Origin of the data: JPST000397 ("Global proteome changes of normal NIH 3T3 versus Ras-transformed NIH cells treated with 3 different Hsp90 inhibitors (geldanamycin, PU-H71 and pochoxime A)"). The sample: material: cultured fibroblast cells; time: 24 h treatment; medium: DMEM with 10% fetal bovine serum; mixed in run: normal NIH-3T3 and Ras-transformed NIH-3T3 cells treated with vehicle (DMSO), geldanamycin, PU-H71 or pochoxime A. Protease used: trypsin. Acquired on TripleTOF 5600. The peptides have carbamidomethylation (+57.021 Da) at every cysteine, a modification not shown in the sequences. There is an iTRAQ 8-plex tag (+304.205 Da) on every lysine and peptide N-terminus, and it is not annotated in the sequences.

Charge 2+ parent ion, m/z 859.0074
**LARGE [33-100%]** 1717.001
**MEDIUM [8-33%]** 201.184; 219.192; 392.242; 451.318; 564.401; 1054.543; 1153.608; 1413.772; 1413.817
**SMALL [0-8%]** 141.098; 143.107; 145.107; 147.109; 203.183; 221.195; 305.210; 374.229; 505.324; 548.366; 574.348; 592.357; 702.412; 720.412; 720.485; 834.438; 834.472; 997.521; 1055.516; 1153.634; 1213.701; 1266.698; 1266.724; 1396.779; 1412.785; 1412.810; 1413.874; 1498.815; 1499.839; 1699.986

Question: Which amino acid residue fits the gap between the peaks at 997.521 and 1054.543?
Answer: Measured gap 57.022 versus residue mass 57.021: a match to glycine (G).

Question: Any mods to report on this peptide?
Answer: No, there is none to report.

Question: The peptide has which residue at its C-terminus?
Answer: That is lysine (K).

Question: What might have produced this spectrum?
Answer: SLSQNYGVLK [confident, 99%]

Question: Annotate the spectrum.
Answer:
305.210	intact tag
392.242	b1
451.318	y1
505.324	b2
564.401	y2
574.348	b3-H2O
592.357	b3
702.412	b4-H2O
720.412	b4
720.485	y4
834.472	b5
997.521	b6
1054.543	b7
1153.608	b8
1266.698	b9
1717.001	precursor

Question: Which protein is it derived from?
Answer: Peroxiredoxin-2 (Prdx2, Q61171), residues 110 to 119.

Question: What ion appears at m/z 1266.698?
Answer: The ion observed at m/z 1266.698 is b9. It represents the first 9 residues (SLSQNYGVL), charge 1+.

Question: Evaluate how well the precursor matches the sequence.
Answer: The error is -1.7 ppm, given a calculated m/z of 859.0088.